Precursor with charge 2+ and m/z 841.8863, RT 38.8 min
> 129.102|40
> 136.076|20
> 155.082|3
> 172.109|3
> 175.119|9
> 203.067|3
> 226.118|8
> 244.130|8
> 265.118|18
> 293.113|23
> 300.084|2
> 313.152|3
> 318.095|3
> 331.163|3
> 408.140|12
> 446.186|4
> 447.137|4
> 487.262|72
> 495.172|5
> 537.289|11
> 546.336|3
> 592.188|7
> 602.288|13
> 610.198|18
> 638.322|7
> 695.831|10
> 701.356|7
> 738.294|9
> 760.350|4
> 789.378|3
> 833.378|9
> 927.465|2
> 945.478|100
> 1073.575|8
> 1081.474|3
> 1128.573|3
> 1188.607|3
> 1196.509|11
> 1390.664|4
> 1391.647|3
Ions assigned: y9 945.478, y5 487.262, b2 293.113, imm(Y) 136.076, a2 265.118, b5 610.198, y6 602.288, b3 408.140, b10 1196.509, y10²⁺ 537.289, y13²⁺ 695.831, p-NH3²⁺ 833.378, y1 175.119, b6 738.294, internal GPA 226.118, internal DK 244.130, y10 1073.575, y7 701.356, b5-H2O 592.188, y12²⁺ 638.322, b4 495.172, internal EDSD 447.137, y13 1390.664, y14²⁺ 760.350, internal DSDK 446.186, internal GPAS 313.152, y11 1188.607, internal GP 155.082, internal DS 203.067, internal SDK 331.163, internal DSD 318.095, b9 1081.474, internal DSD-H2O 300.084, y9-H2O 927.465
Peptide call: YEDSDKPFVDGPASR (secure, 99%)
Formula: C73H107N19O27
Calculated monoisotopic mass: 1681.7584 Da
Mass error: -0.2 ppm
Share of listed intensity explained: 89%
Bond coverage: 10 of 14
Protein's organism: Mus musculus
Measured neutral mass: 1681.758 Da

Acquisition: Sample origin: Mus musculus. For digestion, trypsin was used. Fragmentation by HCD; spectra measured on Q Exactive HF-X.